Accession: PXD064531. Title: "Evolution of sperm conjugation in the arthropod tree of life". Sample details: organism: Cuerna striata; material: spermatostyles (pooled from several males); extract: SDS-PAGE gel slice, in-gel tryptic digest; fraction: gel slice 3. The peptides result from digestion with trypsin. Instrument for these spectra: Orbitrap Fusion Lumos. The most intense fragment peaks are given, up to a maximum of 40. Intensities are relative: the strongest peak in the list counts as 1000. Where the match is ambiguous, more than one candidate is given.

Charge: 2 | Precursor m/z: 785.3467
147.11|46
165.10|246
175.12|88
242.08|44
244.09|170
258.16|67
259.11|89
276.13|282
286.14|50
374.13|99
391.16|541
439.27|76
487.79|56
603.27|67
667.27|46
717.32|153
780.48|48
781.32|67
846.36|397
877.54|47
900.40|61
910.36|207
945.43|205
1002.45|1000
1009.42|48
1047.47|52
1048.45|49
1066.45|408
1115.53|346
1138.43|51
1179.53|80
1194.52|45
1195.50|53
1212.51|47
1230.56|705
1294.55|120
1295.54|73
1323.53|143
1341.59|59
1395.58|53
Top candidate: FQDIGVENSEEM[Oxidation]R, probability 0.99
Chemical formula: C64H100N18O26S
Monoisotopic mass: 1568.6777 Da
Backbone bonds with an ion: 8 of 12
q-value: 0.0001
Ion assignments:
1002.45 → y9-CH4SO
1230.56 → y11-CH4SO
391.16 → b3
1066.45 → y9
846.36 → y7-CH4SO
1115.53 → y10-CH4SO
276.13 → b2
910.36 → y7
945.43 → y8-CH4SO
717.32 → y6-CH4SO
1294.55 → y11
374.13 → b3-NH3
259.11 → b2-NH3
175.12 → y1
1179.53 → y10
781.32 → y6
603.27 → y5-CH4SO
258.16 → y2-CH4SO
1395.58 → b12
286.14 → int(DIG)
1009.42 → y8
667.27 → y5